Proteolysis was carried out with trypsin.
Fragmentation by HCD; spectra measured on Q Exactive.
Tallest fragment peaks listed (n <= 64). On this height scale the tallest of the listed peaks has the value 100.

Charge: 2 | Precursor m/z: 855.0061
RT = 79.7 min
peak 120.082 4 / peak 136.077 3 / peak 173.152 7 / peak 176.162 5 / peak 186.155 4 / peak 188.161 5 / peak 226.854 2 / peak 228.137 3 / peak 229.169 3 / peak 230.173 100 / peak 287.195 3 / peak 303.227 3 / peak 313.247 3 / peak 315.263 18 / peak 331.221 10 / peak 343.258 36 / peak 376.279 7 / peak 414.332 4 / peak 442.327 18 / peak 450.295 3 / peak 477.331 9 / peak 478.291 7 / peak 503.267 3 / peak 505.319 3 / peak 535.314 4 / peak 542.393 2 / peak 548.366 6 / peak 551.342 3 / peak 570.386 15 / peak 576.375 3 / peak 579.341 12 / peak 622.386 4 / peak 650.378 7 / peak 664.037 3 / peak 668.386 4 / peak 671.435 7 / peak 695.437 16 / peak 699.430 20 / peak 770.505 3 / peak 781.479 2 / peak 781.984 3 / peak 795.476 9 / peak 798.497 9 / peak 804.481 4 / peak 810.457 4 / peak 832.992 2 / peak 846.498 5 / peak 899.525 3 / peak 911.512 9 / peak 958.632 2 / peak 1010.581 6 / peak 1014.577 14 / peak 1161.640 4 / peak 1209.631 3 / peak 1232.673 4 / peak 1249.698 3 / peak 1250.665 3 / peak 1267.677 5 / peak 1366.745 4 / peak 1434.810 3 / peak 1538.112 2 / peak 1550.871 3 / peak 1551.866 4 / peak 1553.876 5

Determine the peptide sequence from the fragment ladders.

Precursor m/z 855.0061, charge 2+, neutral mass 1707.998 Da.

y series, read from the C-terminus, beginning at water plus a proton (19.018):
y2 477.331: +458.313 = a gap, perhaps K(+229.16) + T
y3 548.366: +71.035 = A
y4 695.437: +147.071 = F
y5 810.457: +115.020 = D
y6 911.512: +101.055 = T
y7 1010.581: +99.069 = V
y9 1267.677: +257.096 = a gap, perhaps C(+57.02) + P, or E + Q
y10 1366.745: +99.068 = V
Going from the last y ion to the whole peptide (MH+): 342.26 = L/I with the terminal +229.16

From a start of one proton (1.007), the b ions read from the N-terminal end:
b1 343.258: +342.251 = L/I with the terminal +229.16
b2 442.327: +99.069 = V
b3 570.386: +128.059 = Q
b4 699.430: +129.044 = E
b5 798.497: +99.067 = V
b7 1014.577: +216.080 = a gap, perhaps D + T, or E + S
b8 1161.640: +147.063 = F
b9 1232.673: +71.033 = A
Remaining mass between the last b ion and MH+ - H2O: 458.32 = a gap, perhaps K(+229.16) + T

That gives [TMT6plex]-LVQEVTDFA[gap 458.313]; these steps do not settle the rest. L = Leu or Ile.

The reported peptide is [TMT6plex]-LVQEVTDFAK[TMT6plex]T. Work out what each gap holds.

Gap 458.313 -> K[TMT6plex]T (458.306)
Its calculated mass is 1707.981 Da, and the precursor gives 1707.998.

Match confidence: near certain
Fragment assignments: whole tag = 230.17, b1 = 343.26, b4 = 699.43, b2 = 442.33, a1 = 315.26, y4 = 695.44, b3 = 570.39, b7 = 1014.58, b5 = 798.50, y2 = 477.33, b10^2+ = 795.48, y6 = 911.51, a4 = 671.44, y3 = 548.37, y7 = 1010.58, p-NH3^2+ = 846.50, y9 = 1267.68, b8 = 1161.64, a2 = 414.33, y5 = 810.46, y10 = 1366.75, imm(F) = 120.08, b9 = 1232.67, y9-NH3 = 1250.67, a5 = 770.51, int FAK[TMT6plex] = 576.38, int VQ = 228.14, b5-NH3 = 781.48, a3 = 542.39